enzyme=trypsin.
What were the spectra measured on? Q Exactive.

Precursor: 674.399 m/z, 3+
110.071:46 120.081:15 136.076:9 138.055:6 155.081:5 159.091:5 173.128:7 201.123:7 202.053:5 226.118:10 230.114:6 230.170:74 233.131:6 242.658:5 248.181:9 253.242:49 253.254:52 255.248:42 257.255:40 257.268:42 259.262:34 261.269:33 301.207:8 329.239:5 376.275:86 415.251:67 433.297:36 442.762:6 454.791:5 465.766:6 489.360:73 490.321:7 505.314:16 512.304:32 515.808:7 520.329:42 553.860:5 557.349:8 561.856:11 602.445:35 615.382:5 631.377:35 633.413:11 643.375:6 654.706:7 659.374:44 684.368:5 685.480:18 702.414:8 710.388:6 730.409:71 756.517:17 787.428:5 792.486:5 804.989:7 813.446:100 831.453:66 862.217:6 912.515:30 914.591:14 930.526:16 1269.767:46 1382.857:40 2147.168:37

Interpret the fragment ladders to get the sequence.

The precursor's neutral mass is 2020.175 Da, given m/z 674.399 and charge 3+.

y ions read from the C-terminal end; the starting point is water plus a proton (19.018):
y1 376.275: +357.257 = K(+229.16)
y2 489.360: +113.085 = L/I
y3 602.445: +113.085 = L/I
The whole peptide (MH+) lies 1418.74 above the last y ion, matching an open gap

b ions in order from the N-terminus, measured from a proton (1.007):
b1 301.207: +300.200 = A with the terminal +229.16
b2 415.251: +114.044 = N
b3 512.304: +97.053 = P
b4 659.374: +147.070 = F
b5 730.409: +71.035 = A
b6 831.453: +101.044 = T
b7 930.526: +99.073 = V

The complement of y 602.445 lies 489.22 from b 930.526: an open gap

These singly charged ions give only part of the sequence: (tmt)-ANPFATV[489.22 Da]LLK(tmt). Any L could be I.

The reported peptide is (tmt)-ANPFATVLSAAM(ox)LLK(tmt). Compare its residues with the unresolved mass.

- LSAAM(ox): calculated 489.226, observed 489.22
The whole peptide comes to 2020.180 Da, against 2020.175 measured.

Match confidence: near certain
Assigned peaks: 120.081 F immonium, 173.128 TV-CO internal, 201.123 TV internal, 230.114 SAA internal, 230.170 tag ion, 301.207 b1, 376.275 y1, 415.251 b2, 489.360 y2, 512.304 b3, 602.445 y3, 631.377 a4, 659.374 b4, 685.480 y4-CH4SO, 702.414 a5, 730.409 b5, 756.517 y5-CH4SO, 813.446 b6-H2O, 831.453 b6, 912.515 b7-H2O, 914.591 y7-CH4SO, 930.526 b7